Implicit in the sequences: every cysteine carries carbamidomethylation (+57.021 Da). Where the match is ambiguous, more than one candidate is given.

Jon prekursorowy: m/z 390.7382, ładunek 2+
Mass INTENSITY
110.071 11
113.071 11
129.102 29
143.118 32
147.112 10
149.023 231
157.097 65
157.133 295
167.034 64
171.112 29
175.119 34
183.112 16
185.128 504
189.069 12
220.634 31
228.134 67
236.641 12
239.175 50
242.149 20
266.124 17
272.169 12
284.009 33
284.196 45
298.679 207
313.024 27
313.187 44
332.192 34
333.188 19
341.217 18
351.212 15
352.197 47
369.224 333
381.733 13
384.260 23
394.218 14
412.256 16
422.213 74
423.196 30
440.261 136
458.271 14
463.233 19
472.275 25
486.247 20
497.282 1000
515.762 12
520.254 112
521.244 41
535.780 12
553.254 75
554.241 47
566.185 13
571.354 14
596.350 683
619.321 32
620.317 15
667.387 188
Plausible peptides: {"LAVGAPPR": "99%"}
Mods: none | Elemental formula: C35H61N11O9 | Theoretical neutral mass: 779.4654 Da | Protein match: Protein cordon-bleu (COBL, O75128) | Residues: 944-951 | Organism: Homo sapiens | Order not shown by the fragments: none
Assigned peaks:
129.10 → int(VG-CO)
143.12 → int(AV-CO)
157.10 → int(VG)
157.13 → a2
171.11 → int(AV)
175.12 → y1
185.13 → b2
220.63 → y4++
228.13 → int(AVG)
272.17 → y2
284.20 → b3
298.68 → y6++
341.22 → b4
351.21 → y3-H2O
352.20 → y3-NH3
369.22 → y3
381.73 → prec-H2O++
384.26 → a5
412.26 → b5
440.26 → y4
497.28 → y5
596.35 → y6
667.39 → y7

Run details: The sample analysed here came from Homo sapiens. Tandem mass spectra were obtained by HCD.